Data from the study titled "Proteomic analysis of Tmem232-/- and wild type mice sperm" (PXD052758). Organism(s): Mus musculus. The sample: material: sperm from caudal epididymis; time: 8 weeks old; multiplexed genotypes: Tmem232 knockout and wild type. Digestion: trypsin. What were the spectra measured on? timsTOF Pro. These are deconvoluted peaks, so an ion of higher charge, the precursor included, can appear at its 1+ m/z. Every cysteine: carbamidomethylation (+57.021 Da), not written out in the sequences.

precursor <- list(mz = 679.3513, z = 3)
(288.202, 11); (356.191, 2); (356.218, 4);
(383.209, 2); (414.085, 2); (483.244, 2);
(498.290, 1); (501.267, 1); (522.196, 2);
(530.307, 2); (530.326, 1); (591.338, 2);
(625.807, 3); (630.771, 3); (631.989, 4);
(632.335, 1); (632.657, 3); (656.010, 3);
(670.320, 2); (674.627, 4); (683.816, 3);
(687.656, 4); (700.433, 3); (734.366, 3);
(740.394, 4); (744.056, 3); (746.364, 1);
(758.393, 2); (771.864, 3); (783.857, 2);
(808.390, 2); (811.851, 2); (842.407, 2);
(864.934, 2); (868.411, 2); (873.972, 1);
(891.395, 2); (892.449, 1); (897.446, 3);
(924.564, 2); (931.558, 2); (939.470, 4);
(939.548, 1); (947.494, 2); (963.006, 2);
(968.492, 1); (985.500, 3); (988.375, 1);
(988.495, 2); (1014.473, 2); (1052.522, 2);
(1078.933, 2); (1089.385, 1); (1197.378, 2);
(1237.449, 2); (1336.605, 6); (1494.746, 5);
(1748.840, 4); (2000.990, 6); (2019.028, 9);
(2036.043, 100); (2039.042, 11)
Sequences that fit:
1. AAELIANSLATAGDGLIELR + a potassium ion in place of a proton (+37.956 Da) (site open) [possible, 40%]
Precursor neutral mass: 2035.032 Da
Matched peaks: y2 = 288.202 | b5 = 498.290 | y4 = 530.326 | y18^3 = 631.989 | y6 = 700.433 | y14^2 = 734.366 | y18^2 = 947.494 | b14 = 1336.605 | b18 = 1748.840 | p = 2036.043